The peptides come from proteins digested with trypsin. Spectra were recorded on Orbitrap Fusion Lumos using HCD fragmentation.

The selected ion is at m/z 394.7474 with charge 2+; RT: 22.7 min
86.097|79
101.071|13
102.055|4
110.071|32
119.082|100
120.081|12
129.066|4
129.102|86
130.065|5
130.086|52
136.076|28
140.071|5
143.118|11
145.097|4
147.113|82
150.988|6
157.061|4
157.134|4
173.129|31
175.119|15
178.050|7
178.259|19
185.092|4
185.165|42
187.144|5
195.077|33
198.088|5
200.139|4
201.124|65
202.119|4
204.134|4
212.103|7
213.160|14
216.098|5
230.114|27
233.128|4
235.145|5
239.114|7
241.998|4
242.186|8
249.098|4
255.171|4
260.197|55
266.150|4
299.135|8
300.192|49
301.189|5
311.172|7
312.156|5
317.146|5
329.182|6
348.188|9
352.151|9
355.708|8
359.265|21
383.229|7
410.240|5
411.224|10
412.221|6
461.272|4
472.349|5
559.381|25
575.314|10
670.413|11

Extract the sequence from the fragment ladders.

A precursor at m/z 394.7474 with charge 2+ means a neutral mass of 787.480 Da.

y series, C-terminal residue first, counted from water plus a proton (19.018):
y1 147.113: +128.095 = K
y2 260.197: +113.084 = L/I
y3 359.265: +99.068 = V
y4 472.349: +113.084 = L/I
y5 559.381: +87.032 = S
From the last y ion up to MH+: 229.11 = maybe Q + T; order not shown

b series (read from the N-terminus; start 1.007, a proton):
b2 230.114: +229.107 = maybe Q + T; order not shown
b3 317.146: +87.032 = S

What the steps support is <229.107>SLVLK; they leave the rest open. Leu and Ile weigh the same, so both are written L.

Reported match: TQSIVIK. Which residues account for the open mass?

229.107 Da is TQ, whose residues add up to 229.106.
Peptide mass: 787.480 Da (calculated).

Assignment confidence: very high, 99%
Annotated peaks:
129.102  y1-H2O
147.113  y1
86.097  Imm-L/I
260.197  y2
130.086  y1-NH3
300.192  int SIV
230.114  b2
559.381  y5
359.265  y3
101.071  Imm-Q
670.413  y6-NH3
242.186  y2-H2O
299.135  b3-H2O
311.172  int QSI-H2O
212.103  b2-H2O
329.182  int QSI
412.221  b4-H2O
472.349  y4
317.146  b3
202.119  a2